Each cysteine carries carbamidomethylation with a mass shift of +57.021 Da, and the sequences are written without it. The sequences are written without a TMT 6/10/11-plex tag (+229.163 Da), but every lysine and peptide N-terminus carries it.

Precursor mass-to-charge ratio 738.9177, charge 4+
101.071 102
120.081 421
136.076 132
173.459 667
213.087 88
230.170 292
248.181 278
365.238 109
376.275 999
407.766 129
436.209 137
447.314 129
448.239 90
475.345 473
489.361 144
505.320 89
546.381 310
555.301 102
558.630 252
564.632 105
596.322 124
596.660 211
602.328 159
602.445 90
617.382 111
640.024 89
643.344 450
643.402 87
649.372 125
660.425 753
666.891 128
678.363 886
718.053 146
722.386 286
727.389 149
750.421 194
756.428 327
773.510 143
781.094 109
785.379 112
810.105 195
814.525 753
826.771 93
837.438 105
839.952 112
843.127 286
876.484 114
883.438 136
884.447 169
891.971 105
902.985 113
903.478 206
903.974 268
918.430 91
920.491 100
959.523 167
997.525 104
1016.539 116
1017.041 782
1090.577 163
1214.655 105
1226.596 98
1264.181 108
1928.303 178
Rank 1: W(+31.99)TVHGKEDFTLLDFINAVK 0.90
Molecular formula: C129[13C]12H217N28[15N]3O37
Theoretical neutral mass: 2951.6365 Da
Matched intensity: 46%
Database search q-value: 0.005
Source protein: Ubiquitin-like modifier-activating enzyme 6 (UBA6, A0AVT1)
Taxon: Homo sapiens
Peak labels: y1 (376.275); b13+++ (678.363); b13++ (1017.041); y4 (660.425); y2 (475.345); immonium F (120.081); y3 (546.381); whole tag (230.170); b8++ (722.386); b12++ (959.523); b14++ (1090.577); b11+++ (602.328); b14+++ (727.389); y5 (773.510); b11++ (902.985); b10-H2O++ (837.438); b10+++ (564.632); b17+++ (826.771); b1 (448.239); b12+++ (640.024); y4-NH3 (643.402)

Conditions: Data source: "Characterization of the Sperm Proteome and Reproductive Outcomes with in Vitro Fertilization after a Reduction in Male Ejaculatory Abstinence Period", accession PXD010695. The sample was sourced from Homo sapiens. Recorded for this sample: material: sperm from semen; clinical group: normal. Protease used: trypsin. Instrument = Orbitrap Fusion; fragmentation = HCD.